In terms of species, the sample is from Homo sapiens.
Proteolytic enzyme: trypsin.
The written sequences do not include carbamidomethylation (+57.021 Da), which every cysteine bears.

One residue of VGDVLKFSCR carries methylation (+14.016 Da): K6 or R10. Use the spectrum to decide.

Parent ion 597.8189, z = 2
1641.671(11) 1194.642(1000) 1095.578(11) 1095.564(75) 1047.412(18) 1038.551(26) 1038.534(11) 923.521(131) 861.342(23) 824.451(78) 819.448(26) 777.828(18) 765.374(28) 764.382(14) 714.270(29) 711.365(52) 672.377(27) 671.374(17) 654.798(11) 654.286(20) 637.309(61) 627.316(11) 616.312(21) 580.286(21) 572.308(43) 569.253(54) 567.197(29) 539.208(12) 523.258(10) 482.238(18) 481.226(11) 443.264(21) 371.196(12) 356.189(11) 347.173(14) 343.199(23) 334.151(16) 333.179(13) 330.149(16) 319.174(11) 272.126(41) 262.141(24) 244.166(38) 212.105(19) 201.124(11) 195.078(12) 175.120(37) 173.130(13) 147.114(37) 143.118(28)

Modified at K6: VGDVLK[Methyl]FSCR. A fit to y(1) at 175.120 and y(4) at 569.253 is obtained with K6 and not with R10.

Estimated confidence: probable
Peak labels: y(1) at 175.120; b(3) at 272.126; a(4) at 343.199; y(5) 2+ at 356.189; b(4) at 371.196; y(4) at 569.253; y(5) at 711.365; y(6) at 824.451; y(7) at 923.521; y(8) at 1038.551; y(9) at 1095.564; precursor at 1194.642